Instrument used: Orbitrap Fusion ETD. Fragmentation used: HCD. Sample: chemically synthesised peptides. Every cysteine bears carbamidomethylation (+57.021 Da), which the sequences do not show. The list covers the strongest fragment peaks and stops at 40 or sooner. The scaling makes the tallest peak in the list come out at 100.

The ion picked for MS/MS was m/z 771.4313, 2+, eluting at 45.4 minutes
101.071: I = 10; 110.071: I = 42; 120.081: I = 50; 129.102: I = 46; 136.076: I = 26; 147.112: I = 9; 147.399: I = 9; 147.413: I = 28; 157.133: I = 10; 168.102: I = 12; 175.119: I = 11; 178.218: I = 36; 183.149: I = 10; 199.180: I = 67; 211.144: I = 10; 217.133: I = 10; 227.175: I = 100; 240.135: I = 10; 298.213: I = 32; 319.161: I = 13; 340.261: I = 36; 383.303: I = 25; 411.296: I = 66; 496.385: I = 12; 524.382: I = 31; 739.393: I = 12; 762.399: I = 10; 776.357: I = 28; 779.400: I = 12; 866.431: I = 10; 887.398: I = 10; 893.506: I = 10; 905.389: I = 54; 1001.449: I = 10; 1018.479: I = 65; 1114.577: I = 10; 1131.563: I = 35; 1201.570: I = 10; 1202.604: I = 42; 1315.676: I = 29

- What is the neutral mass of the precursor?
  1540.848 Da = 2 × (m/z − 1.00728).

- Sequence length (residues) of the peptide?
  Its length is 14 residues.

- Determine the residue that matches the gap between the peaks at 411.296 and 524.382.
  A residue mass of 113.084, that of leucine or isoleucine (L/I), matches the observed gap of 113.086.

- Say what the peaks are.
  319.161 = y3 +KDG, 776.357 = y7, 905.389 = y8 +E, 1018.479 = y9 +L, 1131.563 = y10 +L, 1202.604 = y11 +A, 1315.676 = y12 +I, 227.175 = b2 +LL, 340.261 = b3 +I, 411.296 = b4 +A, 524.382 = b5 +L, 887.398 = y8-H2O, 1001.449 = y9-NH3, 199.180 = a2, 383.303 = a4, 496.385 = a5, 298.213 = internal LIA, 101.071 = immonium Q

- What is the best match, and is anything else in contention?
  LLIALLESNQQKDG (0.99)